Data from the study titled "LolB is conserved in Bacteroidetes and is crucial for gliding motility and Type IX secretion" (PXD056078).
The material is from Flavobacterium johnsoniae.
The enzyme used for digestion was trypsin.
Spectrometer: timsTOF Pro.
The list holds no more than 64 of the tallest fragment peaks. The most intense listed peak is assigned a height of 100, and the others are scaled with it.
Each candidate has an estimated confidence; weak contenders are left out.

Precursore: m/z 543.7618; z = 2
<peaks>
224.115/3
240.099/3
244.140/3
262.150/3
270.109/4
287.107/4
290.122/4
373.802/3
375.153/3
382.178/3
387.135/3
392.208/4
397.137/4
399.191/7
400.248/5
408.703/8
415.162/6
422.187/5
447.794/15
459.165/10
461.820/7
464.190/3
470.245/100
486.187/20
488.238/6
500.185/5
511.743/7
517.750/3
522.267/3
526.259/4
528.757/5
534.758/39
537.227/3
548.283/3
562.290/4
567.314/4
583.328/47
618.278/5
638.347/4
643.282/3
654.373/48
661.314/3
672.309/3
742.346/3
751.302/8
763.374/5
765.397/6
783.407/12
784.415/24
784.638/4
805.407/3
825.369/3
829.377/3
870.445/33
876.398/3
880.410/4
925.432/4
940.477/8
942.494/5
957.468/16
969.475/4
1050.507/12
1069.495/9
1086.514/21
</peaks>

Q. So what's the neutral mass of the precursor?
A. By the relation M = (m/z − 1.00728) × 2, M is 1085.509 Da.

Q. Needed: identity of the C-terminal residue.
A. Arginine (R).

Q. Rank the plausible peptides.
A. ESSEAIAHSR
Match probability: 99%
Runners-up: none

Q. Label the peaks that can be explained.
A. [(244.140, "y2-H2O"), (262.150, "y2"), (382.178, "y3-NH3"), (392.208, "y7(2+)"), (470.245, "y4"), (534.758, "precursor-H2O(2+)"), (583.328, "y5"), (765.397, "y7-H2O"), (783.407, "y7"), (825.369, "b8"), (870.445, "y8"), (957.468, "y9"), (1086.514, "precursor")]

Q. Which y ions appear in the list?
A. y2, y4, y5, y7, y8 and y9.

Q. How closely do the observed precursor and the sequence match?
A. Error in ppm: -1.0 (calculated m/z 543.7624).

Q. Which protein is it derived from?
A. Uncharacterized conserved protein (SAMN05444388_10135, A0A1M5FPD4), residues 305 to 314.